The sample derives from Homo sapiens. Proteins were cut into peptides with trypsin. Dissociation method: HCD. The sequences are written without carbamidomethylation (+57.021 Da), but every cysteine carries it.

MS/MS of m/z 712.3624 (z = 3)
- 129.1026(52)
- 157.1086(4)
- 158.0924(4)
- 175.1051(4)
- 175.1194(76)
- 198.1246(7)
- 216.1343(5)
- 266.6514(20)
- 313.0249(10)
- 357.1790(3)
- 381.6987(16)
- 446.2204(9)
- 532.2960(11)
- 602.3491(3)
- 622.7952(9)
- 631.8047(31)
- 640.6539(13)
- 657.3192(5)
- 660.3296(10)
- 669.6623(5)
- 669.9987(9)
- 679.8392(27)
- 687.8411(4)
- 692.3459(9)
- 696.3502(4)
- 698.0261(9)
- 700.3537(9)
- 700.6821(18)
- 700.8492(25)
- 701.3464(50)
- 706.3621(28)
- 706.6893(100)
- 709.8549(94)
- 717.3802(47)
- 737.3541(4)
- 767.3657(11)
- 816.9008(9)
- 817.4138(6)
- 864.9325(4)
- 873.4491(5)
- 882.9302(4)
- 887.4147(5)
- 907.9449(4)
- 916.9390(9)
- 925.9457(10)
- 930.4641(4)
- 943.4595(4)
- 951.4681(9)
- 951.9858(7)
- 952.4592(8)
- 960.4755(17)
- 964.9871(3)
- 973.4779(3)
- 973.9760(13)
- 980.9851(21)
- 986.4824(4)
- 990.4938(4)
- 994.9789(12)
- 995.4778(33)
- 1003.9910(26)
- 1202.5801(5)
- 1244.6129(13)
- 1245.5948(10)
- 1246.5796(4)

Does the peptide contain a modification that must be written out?
No modifications to list.

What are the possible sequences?
KSSSLVDIREEETEGGSRR (confidence 99%)

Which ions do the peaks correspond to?
157.11: y1-H2O | 158.09: y1-NH3 | 175.12: y1 | 198.12: b2-H2O | 216.13: b2 | 266.65: y5++ | 381.70: y7++ | 446.22: y8++ | 532.30: y5 | 602.35: b6 | 640.65: y17+++ | 669.66: y18+++ | 670.00: y18+++ isotope | 700.35: b7-NH3 | 700.85: y12-H2O++ | 701.35: y12-NH3++ | 706.36: precursor-H2O+++ | 706.69: precursor-NH3+++ | 709.85: y12++ | 717.38: b7 | 767.37: y13++ | 816.90: y14++ | 864.93: y15-NH3++ | 873.45: y15++ | 951.47: y17-H2O++ | 960.48: y17++ | 980.99: b18++ | 994.98: y18-H2O++ | 995.48: y18-NH3++ | 1003.99: y18++